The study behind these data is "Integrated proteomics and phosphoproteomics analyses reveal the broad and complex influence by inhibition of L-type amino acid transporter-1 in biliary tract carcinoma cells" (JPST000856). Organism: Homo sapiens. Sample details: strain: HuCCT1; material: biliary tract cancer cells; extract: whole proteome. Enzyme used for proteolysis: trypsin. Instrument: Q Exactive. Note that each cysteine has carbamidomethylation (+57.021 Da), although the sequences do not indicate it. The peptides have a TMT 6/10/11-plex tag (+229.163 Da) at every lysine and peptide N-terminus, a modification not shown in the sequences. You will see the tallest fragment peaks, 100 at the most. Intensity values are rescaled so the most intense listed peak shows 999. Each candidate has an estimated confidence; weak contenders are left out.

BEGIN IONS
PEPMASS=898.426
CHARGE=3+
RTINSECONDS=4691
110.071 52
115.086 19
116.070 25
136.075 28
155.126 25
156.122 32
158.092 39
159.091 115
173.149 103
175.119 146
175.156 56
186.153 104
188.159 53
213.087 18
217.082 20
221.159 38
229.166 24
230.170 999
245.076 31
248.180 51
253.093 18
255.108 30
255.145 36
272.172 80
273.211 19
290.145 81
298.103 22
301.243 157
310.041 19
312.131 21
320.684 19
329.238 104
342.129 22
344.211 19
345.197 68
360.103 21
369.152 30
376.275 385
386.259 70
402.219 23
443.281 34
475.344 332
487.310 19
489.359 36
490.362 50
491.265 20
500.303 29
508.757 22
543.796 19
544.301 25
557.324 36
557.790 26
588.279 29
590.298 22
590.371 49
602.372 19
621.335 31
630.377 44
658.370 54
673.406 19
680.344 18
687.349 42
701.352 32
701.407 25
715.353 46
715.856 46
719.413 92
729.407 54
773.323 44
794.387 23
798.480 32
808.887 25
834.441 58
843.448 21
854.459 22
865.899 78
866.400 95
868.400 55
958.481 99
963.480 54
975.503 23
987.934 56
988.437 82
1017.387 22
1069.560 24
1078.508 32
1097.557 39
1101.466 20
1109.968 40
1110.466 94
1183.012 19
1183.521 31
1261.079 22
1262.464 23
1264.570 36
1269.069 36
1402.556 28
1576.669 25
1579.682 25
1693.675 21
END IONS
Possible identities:
* VGGGGTAGGDRWEGEDEDEDVK (0.99)
Molecular formula: C106[13C]8H175N29[15N]2O44; Measured neutral mass: 2692.256 Da
Explained peaks:
159.091 → W immonium
230.170 → whole tag
301.243 → a1
329.238 → b1
360.103 → int(DED)
376.275 → y1
386.259 → b2
443.281 → b3
475.344 → y2
500.303 → b4
557.324 → b5
557.790 → b11^2
590.371 → y3
630.377 → a6
658.370 → b6
701.407 → y4-H2O
715.353 → b13^2
715.856 → b13^2 M+1
719.413 → y4
729.407 → b7
834.441 → y5
843.448 → b9
865.899 → b16^2
866.400 → b16^2 M+1
868.400 → y12^2
958.481 → b10
963.480 → y6
987.934 → b18^2
988.437 → b18^2 M+1
1078.508 → y7
1097.557 → b11-NH3
1109.968 → b20^2
1110.466 → b20^2 M+1
1183.012 → y21^2
1183.521 → y21^2 M+1
1264.570 → y9
1579.682 → y11